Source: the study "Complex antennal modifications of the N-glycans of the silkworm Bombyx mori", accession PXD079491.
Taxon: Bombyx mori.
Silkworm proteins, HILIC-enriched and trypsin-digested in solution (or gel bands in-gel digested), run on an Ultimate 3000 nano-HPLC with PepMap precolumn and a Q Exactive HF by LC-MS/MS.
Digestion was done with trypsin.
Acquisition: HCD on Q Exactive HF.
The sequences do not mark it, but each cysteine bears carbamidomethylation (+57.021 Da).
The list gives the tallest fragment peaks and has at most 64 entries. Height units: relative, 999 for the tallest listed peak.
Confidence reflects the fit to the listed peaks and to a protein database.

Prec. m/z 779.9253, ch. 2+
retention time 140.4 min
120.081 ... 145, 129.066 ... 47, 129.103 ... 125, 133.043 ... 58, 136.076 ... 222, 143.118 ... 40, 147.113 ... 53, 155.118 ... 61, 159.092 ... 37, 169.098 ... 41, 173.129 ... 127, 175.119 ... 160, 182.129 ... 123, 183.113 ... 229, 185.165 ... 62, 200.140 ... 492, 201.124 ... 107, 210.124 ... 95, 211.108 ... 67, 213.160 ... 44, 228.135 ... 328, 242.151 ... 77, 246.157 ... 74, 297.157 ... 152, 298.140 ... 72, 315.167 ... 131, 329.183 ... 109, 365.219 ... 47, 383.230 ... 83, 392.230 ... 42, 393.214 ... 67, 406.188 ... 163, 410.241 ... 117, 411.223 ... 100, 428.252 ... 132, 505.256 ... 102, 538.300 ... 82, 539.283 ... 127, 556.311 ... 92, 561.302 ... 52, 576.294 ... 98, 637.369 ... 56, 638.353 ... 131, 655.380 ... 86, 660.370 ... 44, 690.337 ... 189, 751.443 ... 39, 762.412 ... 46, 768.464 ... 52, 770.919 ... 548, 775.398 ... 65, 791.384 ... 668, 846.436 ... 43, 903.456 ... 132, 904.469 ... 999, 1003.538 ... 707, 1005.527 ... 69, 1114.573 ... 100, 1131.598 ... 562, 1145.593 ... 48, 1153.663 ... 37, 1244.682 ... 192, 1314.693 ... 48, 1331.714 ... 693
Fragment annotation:
y1 +R 175.12
y2 +A 246.16
y3 +C 406.19
y4 +V 505.26
y5 +A 576.29
y6 +N 690.34
y7 +T 791.38
y8 +I 904.47
y9 +V 1003.54
y10 +Q 1131.60
y11 +L 1244.68
y12 +S 1331.71
b2 +QV 228.14
b3 +S 315.17
b4 +L 428.25
b5 +Q 556.31
b6 +V 655.38
b7 +I 768.46
b11 1153.66
y10-NH3 1114.57
y12-NH3 1314.69
b2-H2O 210.12
b2-NH3 211.11
b3-H2O 297.16
b3-NH3 298.14
b4-H2O 410.24
b4-NH3 411.22
b5-H2O 538.30
b5-NH3 539.28
b6-H2O 637.37
b6-NH3 638.35
b7-NH3 751.44
a2 200.14
p-H2O++ 770.92
int(SL-CO) 173.13
int(SL-H2O) 183.11
int(VI-CO) 185.17
int(SL) 201.12
int(VI) 213.16
int(LQ) 242.15
int(SLQ) 329.18
Imm-C(cam) 133.04
Best hit: QVSLQVITNAVCAR, confident
Modified residues: only the fixed ones | Explained intensity: 84% | Bond coverage: 12 of 13 | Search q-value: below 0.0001 | Precursor neutral mass: 1557.836 Da